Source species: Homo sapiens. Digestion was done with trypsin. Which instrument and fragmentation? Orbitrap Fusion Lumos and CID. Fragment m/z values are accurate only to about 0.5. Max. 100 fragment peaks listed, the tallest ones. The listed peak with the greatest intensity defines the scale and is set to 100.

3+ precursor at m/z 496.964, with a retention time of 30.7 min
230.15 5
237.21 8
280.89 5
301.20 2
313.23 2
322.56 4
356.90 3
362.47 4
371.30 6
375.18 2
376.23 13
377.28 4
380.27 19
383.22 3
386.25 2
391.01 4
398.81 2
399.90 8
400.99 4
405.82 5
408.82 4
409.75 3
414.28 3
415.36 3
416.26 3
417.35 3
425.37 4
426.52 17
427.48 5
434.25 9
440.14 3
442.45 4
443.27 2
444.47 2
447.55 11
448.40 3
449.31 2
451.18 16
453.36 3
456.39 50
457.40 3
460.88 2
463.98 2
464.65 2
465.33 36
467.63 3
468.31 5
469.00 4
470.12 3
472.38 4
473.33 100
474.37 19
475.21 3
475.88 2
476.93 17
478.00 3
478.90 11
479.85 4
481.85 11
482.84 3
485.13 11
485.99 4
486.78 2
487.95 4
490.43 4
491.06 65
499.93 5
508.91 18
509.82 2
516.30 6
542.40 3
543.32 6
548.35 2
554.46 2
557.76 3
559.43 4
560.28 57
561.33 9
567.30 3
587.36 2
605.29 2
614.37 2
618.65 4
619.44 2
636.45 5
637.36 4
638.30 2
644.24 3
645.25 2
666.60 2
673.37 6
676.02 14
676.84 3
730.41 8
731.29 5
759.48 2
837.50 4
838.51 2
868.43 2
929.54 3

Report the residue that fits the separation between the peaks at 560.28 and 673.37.
The distance between the peaks is 113.09, which fits the residue mass of leucine or isoleucine (L/I), 113.08.

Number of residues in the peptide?
Residue count: 10.

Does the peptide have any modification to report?
Yes, modified as follows: a TMT 6/10/11-plex tag on K3 and a TMT 6/10/11-plex tag on K10.

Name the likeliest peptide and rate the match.
TGK(+229.16)QDGLSPK(+229.16) - 98%

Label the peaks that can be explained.
376.23 y1+
473.33 y2+
237.21 y2++
560.28 y3+
673.37 y4+
730.41 y5+
516.30 b3+
380.27 b5++
929.54 b7+
465.33 b7++
508.91 b8++
456.39 b7-H2O++
491.06 p-H2O+++
377.28 y1+ M+1
474.37 y2+ M+1
561.33 y3+ M+1
731.29 y5+ M+1